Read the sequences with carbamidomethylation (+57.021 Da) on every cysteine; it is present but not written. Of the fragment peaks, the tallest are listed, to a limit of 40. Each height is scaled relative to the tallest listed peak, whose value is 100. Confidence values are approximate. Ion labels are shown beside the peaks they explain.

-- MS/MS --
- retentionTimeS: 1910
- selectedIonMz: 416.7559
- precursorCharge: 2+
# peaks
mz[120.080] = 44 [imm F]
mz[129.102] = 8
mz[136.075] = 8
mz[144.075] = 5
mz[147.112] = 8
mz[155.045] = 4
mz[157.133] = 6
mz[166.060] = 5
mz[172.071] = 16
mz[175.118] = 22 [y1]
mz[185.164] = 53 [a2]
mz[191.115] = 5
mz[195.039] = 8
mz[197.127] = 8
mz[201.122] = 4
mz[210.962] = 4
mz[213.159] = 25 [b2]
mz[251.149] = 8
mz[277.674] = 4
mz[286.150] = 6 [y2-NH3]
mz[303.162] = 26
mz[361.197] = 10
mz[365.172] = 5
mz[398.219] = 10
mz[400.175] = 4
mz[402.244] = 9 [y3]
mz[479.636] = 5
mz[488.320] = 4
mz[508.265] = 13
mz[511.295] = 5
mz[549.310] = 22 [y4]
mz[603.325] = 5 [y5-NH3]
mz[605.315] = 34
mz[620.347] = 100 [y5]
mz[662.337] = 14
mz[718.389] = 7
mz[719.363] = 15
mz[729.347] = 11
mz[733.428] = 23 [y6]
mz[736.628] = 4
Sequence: VLAFVQR [98%]
Theoretical neutral mass: 831.4967 Da
Intensity explained: 54%
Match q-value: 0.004
Protein: Nuclear Pore complex Protein (npp-3, Q21436)
Location: 1605-1611
Taxon: Caenorhabditis elegans
Neutral mass: 831.497 Da
Residues whose order the peaks leave open: V5-Q6

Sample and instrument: Sample species: Caenorhabditis elegans. Digestion of the proteins employed trypsin. Instrument: Orbitrap Exploris 480 (fragmentation by HCD).